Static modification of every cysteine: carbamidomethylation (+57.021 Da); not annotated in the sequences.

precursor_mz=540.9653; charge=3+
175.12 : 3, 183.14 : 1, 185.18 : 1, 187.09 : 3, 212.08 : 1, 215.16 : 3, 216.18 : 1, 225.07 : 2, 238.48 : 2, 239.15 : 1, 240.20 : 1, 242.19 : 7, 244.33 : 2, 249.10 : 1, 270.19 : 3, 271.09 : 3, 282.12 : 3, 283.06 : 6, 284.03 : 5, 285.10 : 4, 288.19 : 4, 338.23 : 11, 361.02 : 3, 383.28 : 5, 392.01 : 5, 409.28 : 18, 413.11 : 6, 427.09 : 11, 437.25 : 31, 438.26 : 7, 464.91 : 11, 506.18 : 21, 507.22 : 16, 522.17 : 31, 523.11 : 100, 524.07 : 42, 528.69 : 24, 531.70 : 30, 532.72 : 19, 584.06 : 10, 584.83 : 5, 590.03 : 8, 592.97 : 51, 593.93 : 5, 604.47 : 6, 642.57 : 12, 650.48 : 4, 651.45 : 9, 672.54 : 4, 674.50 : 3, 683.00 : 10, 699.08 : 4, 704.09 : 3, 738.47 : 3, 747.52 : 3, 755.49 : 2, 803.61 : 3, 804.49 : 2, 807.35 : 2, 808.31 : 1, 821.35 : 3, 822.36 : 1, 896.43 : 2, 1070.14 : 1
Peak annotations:
| m/z | ion |
|---|---|
| 175.12 | y1 +R |
| 288.19 | y2 +L |
| 672.54 | y5 +QQQ |
| 464.91 | y7 2+ +QQ |
| 528.69 | y8 2+ +Q |
| 592.97 | y9 2+ +Q |
| 642.57 | y10 2+ +V |
| 699.08 | y11 2+ +L |
| 755.49 | y12 2+ +L |
| 338.23 | b3 +[Gln->pyro-Glu]-QLL |
| 437.25 | b4 +V |
| 821.35 | b7 +QQQ |
| 270.19 | y2-H2O |
| 271.09 | y2-NH3 |
| 409.28 | a4 |
| 438.26 | b4 13C |
| 822.36 | b7 13C |
Sequence: [Gln->pyro-Glu]-QLLVQQQQQQQLR
How sure: confident, 99%
Alternative assignments: none in contention
Chemical formula: C69H117N23O22
Monoisotopic mass: 1619.8744 Da
Bonds covered: 10 of 12
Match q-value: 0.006
Protein: SWI/SNF chromatin-remodeling complex subunit SNF5 (SNF5, P18480)
Position in protein: 188-200

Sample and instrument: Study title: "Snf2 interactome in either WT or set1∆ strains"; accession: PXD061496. This sample is of Saccharomyces cerevisiae origin. Proteins were proteolysed with trypsin. Spectra from Orbitrap Fusion. Fragments were measured at unit resolution, so match them within 0.5 m/z.